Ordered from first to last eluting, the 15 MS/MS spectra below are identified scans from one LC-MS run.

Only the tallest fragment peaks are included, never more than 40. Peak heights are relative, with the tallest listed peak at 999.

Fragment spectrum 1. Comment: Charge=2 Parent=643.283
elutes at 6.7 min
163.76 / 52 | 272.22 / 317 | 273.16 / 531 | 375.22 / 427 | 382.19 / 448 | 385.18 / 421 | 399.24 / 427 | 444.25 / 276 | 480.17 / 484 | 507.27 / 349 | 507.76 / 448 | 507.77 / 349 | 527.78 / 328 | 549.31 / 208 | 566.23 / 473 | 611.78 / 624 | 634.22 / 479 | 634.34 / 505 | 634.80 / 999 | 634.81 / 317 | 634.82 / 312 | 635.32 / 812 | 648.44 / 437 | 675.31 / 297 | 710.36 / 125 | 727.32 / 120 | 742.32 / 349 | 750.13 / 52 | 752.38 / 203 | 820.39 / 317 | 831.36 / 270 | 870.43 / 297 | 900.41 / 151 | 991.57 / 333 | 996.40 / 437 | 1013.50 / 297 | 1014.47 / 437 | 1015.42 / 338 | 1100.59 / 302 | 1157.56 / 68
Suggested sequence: QGSPSSSMHDPR (fairly confident, 90%)
Fragment annotation:
y2	272.22
b3	273.16
prec-H2O²⁺	634.34
y6	742.32
b10-H2O or y9-NH3	996.40
y9	1013.50
b10	1014.47
b10 13C	1015.42
y10	1100.59
y11	1157.56

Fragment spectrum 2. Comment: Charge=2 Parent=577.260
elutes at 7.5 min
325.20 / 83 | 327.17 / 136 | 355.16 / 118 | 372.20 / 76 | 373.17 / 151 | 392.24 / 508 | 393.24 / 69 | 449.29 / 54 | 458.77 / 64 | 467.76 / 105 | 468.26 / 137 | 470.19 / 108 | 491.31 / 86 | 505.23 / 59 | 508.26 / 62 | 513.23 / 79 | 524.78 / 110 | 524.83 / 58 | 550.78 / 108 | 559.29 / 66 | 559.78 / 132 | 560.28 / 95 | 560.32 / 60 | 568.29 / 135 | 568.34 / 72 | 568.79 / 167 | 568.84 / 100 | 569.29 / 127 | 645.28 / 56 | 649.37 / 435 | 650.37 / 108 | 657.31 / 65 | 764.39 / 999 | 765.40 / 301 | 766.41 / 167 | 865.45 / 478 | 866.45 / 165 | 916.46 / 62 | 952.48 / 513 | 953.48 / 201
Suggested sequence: SNSTDASVNMK (confident, 99%)
Fragment annotation:
y6²⁺	325.20
b4-H2O	372.20
b4-NH3	373.17
y3	392.24
y3 13C	393.24
y9-H2O²⁺	467.76
y4	491.31
b5	505.23
y10-H2O²⁺	524.78
b6-NH3	559.29
y5-H2O	560.28
prec-H2O²⁺	568.29
b7-H2O	645.28
y6	649.37
y6 13C	650.37
y7	764.39
y7 13C	765.40
y8	865.45
y8 13C	866.45
y9	952.48
y9 13C	953.48

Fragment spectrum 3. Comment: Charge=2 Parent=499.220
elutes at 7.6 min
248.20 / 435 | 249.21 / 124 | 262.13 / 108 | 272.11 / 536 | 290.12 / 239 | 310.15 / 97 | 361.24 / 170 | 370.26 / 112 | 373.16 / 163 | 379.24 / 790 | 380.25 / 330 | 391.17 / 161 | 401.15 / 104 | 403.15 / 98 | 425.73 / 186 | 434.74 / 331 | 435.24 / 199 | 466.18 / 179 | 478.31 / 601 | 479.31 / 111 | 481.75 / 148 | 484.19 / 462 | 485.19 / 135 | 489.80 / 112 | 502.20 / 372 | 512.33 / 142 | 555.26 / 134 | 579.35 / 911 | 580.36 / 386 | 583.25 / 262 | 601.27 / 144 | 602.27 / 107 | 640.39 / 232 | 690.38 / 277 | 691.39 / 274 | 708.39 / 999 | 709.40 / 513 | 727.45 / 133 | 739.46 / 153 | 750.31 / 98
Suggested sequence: EC[Carbamidomethyl]ETVMTK (confident, 99%)
Fragment annotation:
y2	248.20
a2	262.13
b2-H2O	272.11
b2	290.12
y3-H2O	361.24
y3	379.24
a3	391.17
b3-H2O	401.15
y7²⁺	434.74
y4	478.31
y4 13C	479.31
b4-H2O	502.20
y5	579.35
y5 13C	580.36
b5-H2O	601.27
y6-H2O	690.38
y6	708.39
y6 13C	709.40
b6	750.31

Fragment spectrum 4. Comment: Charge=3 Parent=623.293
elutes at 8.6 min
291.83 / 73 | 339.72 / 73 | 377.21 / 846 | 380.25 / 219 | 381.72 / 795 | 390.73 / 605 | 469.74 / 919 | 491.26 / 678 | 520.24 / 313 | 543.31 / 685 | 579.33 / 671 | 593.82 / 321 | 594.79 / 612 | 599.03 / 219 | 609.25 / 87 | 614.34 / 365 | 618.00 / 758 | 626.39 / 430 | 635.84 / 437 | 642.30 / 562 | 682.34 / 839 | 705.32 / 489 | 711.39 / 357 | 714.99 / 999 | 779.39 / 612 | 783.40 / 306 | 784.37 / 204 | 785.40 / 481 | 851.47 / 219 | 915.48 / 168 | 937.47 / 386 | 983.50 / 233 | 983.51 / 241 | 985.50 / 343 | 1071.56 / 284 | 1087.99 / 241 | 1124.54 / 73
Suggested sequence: LHQGTSSSSSLTSTSMEK (fairly confident, 90%)
Fragment annotation:
b11²⁺	543.31
y11²⁺	579.33
b12²⁺	593.82
y6	682.34
b7	711.39
y7	783.40
y9	983.51

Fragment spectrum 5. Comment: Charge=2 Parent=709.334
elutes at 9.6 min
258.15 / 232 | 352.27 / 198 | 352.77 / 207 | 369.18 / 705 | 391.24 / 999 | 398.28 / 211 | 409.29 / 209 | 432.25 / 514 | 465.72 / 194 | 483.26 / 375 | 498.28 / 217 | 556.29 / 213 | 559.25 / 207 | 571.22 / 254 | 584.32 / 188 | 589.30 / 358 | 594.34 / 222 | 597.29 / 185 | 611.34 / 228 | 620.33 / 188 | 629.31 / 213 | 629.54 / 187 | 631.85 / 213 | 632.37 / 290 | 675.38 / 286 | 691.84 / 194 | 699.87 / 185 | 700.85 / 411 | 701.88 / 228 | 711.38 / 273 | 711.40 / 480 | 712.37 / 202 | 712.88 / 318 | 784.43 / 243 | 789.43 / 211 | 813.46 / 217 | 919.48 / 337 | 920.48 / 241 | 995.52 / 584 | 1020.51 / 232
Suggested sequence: EQEIENNGLPM[Oxidation]K (fairly confident, 90%)
Fragment annotation:
b2	258.15
b3-H2O	369.18
y3	391.24
b4-NH3	483.26
b5-H2O	611.34
b5	629.31
y6	675.38
y7	789.43

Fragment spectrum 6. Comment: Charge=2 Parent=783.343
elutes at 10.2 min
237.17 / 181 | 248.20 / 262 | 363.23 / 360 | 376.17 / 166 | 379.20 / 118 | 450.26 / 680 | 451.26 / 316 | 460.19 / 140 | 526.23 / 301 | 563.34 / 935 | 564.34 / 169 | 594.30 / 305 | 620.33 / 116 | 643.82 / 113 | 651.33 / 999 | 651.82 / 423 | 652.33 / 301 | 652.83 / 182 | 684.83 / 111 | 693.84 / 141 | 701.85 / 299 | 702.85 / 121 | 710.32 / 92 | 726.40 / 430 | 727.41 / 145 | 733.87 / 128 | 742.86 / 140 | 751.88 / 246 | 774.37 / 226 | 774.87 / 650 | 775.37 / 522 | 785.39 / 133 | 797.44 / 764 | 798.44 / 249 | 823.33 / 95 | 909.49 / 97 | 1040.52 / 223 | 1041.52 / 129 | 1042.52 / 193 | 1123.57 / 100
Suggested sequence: YTNM[Oxidation]NEAYLSDTK (confident, 99%)
Fragment annotation:
a2	237.17
y2	248.20
y3	363.23
b3	379.20
y4	450.26
b4	526.23
y5	563.34
y5 13C	564.34
y10²⁺	594.30
y11²⁺	651.33
y12²⁺	701.85
y6	726.40
y6 13C	727.41
prec-H2O²⁺	774.37
y7	797.44
y7 13C	798.44
b7-NH3	823.33
y8-NH3	909.49
y9	1040.52
y9 13C	1041.52

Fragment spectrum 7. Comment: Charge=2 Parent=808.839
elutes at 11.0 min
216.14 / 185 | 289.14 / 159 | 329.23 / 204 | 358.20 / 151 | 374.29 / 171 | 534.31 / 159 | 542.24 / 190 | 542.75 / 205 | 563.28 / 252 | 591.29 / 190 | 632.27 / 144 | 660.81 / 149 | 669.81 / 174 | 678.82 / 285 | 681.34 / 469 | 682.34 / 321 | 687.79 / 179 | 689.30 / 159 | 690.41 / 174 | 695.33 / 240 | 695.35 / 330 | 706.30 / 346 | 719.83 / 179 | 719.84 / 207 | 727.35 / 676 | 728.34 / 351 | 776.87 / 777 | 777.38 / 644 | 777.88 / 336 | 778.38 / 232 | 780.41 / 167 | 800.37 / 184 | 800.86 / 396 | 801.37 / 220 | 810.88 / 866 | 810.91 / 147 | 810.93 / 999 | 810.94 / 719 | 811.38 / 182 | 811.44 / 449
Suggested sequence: YPSNEDMVM[Oxidation]C[Carbamidomethyl]QVK (confident, 99%)
Fragment annotation:
y3	374.29
y4	534.31
a5	563.28
b5	591.29
y11²⁺	678.82
y5	681.34
b6-NH3	689.30
b6	706.30
y12²⁺	727.35
y6	780.41

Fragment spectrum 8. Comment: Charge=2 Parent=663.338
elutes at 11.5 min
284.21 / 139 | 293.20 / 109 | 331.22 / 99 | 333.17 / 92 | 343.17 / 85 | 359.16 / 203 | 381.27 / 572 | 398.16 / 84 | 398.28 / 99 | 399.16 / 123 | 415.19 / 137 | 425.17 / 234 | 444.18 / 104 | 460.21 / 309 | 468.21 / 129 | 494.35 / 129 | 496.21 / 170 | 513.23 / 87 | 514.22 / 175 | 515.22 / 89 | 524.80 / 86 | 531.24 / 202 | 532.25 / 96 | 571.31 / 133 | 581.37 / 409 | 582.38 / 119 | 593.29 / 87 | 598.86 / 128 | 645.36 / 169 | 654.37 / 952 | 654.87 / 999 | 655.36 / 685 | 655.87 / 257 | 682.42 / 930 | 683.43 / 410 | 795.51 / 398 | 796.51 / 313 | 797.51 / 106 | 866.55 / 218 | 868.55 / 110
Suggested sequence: QDDTALTSLPHK (confident, 99%)
Fragment annotation:
y2	284.21
a3	331.22
b3	359.16
y3	381.27
y7²⁺	398.28
b4	460.21
y4	494.35
b5-H2O	513.23
b5-NH3	514.22
b5	531.24
b5 13C	532.25
y5	581.37
y5 13C	582.38
prec-H2O²⁺	654.37
y6	682.42
y6 13C	683.43
y7	795.51
y8	866.55

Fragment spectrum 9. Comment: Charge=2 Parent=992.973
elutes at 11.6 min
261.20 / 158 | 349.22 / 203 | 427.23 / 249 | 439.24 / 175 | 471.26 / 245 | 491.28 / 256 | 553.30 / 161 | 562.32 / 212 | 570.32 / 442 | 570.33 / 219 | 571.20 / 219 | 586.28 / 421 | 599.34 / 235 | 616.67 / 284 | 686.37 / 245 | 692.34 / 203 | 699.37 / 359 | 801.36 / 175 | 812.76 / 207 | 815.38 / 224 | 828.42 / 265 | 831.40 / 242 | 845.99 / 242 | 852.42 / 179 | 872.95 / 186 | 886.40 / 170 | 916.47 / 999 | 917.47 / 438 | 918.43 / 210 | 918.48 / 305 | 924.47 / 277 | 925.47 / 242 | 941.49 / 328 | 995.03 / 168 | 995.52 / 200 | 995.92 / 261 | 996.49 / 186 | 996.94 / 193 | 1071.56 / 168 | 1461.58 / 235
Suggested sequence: LENNVEEIQPEQAETNK (confident, 99%)
Fragment annotation:
y2	261.20
b4	471.26
y4	491.28
b5-NH3	553.30
y5	562.32
b5	570.32
b6	699.37
y7-H2O	801.36
y14²⁺	815.38
b7	828.42
y8	916.47
y8 13C	917.47
b8-NH3	924.47
b8	941.49

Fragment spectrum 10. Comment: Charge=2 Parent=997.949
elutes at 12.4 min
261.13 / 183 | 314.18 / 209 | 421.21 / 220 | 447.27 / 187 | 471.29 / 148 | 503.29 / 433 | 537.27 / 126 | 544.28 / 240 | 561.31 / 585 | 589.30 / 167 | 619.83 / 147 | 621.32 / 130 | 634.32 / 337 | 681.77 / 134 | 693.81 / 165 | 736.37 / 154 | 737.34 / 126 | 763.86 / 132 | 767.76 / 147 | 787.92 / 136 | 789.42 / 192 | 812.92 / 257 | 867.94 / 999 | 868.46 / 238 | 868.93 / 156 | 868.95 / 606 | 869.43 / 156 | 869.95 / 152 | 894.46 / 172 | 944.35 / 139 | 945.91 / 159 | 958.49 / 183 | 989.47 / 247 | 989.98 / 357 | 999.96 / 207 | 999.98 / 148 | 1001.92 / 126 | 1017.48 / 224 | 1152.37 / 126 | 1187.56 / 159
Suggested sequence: MEPIYEQSGNGDINNGTR (fairly confident, 90%)
Fragment annotation:
b2	261.13
y4	447.27
b4	471.29
y5-NH3	544.28
y5	561.31
b5	634.32
y7	789.42
y16²⁺	867.94
y10 or b9-H2O	1017.48

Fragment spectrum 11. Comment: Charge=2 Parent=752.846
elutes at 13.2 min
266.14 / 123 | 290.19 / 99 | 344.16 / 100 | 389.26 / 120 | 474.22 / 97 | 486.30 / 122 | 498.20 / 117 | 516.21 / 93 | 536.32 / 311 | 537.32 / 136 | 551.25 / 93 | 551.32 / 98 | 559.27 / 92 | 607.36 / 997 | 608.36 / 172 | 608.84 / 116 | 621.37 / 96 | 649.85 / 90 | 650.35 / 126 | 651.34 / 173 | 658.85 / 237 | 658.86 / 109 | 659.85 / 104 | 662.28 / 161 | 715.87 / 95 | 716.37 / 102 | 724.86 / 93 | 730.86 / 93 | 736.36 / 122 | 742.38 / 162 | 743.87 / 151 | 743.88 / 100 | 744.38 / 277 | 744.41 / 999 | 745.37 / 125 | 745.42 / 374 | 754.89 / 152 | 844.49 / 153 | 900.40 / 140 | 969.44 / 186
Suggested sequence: GMTDEQVHAFVDR (confident, 99%)
Fragment annotation:
y2 or b3	290.19
y3	389.26
y8²⁺	486.30
b5-H2O	516.21
y4	536.32
y4 13C	537.32
y5	607.36
y5 13C	608.36
y11²⁺	658.85
b6	662.28
prec-H2O²⁺	743.87
y6	744.41
y6 13C	745.37
b9	969.44

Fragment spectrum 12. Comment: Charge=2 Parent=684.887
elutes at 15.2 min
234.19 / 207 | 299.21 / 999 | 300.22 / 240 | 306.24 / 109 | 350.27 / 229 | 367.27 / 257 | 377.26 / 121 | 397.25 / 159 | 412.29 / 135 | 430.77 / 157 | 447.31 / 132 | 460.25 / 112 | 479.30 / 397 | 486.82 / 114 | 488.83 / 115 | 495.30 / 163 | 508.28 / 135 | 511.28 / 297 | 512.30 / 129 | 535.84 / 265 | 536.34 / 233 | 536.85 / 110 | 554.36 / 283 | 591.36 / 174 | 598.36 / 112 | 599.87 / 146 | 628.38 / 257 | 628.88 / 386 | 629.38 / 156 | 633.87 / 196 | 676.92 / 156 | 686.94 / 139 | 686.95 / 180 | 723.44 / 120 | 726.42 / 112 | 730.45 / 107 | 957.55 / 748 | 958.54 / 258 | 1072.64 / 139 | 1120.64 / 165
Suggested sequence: LGQLPHVLNYSK (confident, 99%)
Fragment annotation:
y2	234.19
b3	299.21
y3	397.25
b4	412.29
y7²⁺	430.77
y8²⁺	479.30
b9²⁺	486.82
y4	511.28
y4 13C	512.30
y9²⁺	535.84
y10²⁺	599.87
b6-H2O or y11²⁺	628.38
y6	723.44
y8	957.55
y8 13C	958.54

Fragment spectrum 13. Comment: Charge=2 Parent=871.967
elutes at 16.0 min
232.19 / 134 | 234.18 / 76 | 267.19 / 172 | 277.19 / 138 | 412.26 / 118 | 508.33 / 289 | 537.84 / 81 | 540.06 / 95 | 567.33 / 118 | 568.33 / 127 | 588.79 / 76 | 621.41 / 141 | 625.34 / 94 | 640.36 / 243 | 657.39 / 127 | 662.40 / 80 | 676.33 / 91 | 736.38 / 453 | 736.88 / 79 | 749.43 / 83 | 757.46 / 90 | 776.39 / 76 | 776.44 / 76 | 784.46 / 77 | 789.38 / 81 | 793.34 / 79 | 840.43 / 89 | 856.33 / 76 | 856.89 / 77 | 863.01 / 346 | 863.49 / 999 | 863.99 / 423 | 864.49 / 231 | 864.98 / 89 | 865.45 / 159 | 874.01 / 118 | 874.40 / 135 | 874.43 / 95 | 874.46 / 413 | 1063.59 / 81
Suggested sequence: QTSLHSLNTVSEVLSK (fairly confident, 90%)
Fragment annotation:
y2	234.18
b4-H2O	412.26
b5	567.33
y11²⁺	588.79
y12²⁺	657.39
y6	662.40
b7-H2O	749.43
y14²⁺	757.46
prec-H2O²⁺	863.01
b10-H2O	1063.59

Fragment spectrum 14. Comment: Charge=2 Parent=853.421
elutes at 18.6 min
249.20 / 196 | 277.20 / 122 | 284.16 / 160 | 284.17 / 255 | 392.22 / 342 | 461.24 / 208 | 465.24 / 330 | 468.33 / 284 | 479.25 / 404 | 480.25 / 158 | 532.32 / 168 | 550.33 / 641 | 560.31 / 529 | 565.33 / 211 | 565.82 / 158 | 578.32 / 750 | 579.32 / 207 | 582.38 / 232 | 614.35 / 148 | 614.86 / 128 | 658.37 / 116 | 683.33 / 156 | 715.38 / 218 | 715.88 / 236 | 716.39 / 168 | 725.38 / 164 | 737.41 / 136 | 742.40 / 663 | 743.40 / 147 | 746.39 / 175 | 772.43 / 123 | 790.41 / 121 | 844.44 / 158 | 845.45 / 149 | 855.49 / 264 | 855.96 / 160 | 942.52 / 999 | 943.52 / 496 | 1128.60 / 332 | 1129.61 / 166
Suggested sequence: YLDSVWSIC[Carbamidomethyl]NAHLK (confident, 99%)
Fragment annotation:
a2	249.20
b2	277.20
b3	392.22
b4-H2O	461.24
y4	468.33
b4	479.25
b4 13C	480.25
a5	550.33
b5-H2O	560.31
b5	578.32
b5 13C	579.32
y5	582.38
y10²⁺	614.35
y6-NH3	725.38
y6	742.40
y6 13C	743.40
b6-H2O	746.39
prec-H2O²⁺	844.44
y7	855.49
y8	942.52
y8 13C	943.52
y9	1128.60
y9 13C	1129.61

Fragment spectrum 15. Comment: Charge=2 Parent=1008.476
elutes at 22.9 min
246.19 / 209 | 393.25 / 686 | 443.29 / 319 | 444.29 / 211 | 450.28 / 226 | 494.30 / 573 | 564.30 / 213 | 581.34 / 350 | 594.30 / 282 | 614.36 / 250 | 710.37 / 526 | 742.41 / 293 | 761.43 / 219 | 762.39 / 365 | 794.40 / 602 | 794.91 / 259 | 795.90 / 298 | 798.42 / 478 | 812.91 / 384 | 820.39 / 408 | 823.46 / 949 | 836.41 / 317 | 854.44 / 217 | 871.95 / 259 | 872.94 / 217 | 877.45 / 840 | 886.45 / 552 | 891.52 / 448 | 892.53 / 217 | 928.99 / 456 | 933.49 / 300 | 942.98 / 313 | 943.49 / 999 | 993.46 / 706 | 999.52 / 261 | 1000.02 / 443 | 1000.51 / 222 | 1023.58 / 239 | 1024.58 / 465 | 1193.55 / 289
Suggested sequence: SKFDDDEGVSIIESTFIN (fairly confident, 90%)
Fragment annotation:
y2	246.19
y3	393.25
a4	450.28
y4	494.30
y5-NH3	564.30
y5	581.34
y6	710.37
b7-NH3	820.39
y7	823.46
b9	993.46
prec-H2O²⁺	999.52
y9	1023.58
b11	1193.55

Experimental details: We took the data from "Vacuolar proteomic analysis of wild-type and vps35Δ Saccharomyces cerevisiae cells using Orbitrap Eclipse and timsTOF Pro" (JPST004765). This sample is of Saccharomyces cerevisiae origin. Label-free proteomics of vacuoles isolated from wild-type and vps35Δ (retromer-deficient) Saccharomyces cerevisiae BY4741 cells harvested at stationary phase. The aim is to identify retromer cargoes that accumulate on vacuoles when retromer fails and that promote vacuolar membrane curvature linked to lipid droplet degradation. The sample: strain: BY4741; material: isolated vacuoles; genotype: vps35 deletion; time: stationary phase. Enzymatic digestion was performed using trypsin. Fragment m/z values are accurate only to about 0.5.